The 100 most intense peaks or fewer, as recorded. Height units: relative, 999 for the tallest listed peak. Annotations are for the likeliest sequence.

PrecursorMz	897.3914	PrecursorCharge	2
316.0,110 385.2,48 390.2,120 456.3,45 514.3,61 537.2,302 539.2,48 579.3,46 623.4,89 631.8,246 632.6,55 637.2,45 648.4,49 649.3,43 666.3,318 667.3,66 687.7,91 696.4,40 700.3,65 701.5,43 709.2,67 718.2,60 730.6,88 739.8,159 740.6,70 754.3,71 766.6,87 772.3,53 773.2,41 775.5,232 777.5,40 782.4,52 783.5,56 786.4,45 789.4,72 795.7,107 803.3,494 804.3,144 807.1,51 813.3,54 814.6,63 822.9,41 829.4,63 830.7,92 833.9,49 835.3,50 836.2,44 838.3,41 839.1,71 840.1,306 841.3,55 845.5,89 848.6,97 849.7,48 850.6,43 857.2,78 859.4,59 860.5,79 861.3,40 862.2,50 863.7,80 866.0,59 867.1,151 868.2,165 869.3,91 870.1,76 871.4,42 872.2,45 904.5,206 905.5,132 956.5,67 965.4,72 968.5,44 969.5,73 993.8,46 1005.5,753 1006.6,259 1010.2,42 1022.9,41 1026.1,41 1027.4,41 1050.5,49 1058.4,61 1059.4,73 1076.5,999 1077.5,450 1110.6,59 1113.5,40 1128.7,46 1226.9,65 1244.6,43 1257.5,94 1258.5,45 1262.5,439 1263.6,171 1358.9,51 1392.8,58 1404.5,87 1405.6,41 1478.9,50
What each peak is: y3 at 390.2 | y4 at 537.2 | y5 at 666.3 | y6 at 803.3 | y7 at 904.5 | y8 at 1005.5 | y9 at 1076.5 | y10 at 1262.5 | y10^2 at 631.8 | y12^2 at 739.8 | y13^2 at 775.5 | y14^2 at 840.1 | b3 at 316.0 | b6 at 718.2 | b11 at 1257.5 | b12 at 1404.5 | y9-H2O at 1058.4 | y9-NH3 at 1059.4 | y10-H2O at 1244.6 | b4-H2O at 385.2 | b6-H2O at 700.3 | y5+i at 667.3 | y6+i at 804.3 | y7+i at 905.5 | y8+i at 1006.6 | y9+i at 1077.5 | b11+i at 1258.5 | y10+i at 1263.6 | b12+i at 1405.6
Possible sequences:
#1 DEASEWATTHEFSQR (99%)
Mods: none | Calculated mass: 1792.7653 Da | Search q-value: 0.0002 | Protein: Presequence protease, mitochondrial (cym1, O42908) | Organism: Schizosaccharomyces pombe | Measured neutral mass: 1792.768 Da | Order not fixed by the main ion series: S4-E5, S13-R15

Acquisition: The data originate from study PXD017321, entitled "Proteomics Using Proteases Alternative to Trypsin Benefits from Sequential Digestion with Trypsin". The sample was prepared from Schizosaccharomyces pombe OY26. Sample conditions: strain: oy26; material: whole cell lysate; extract: in-gel digest with AspN. The proteins had been digested by Asp-N. Instrument: LTQ Orbitrap Elite (fragmentation by CID). The fragment scans are low resolution (about ±0.5 m/z).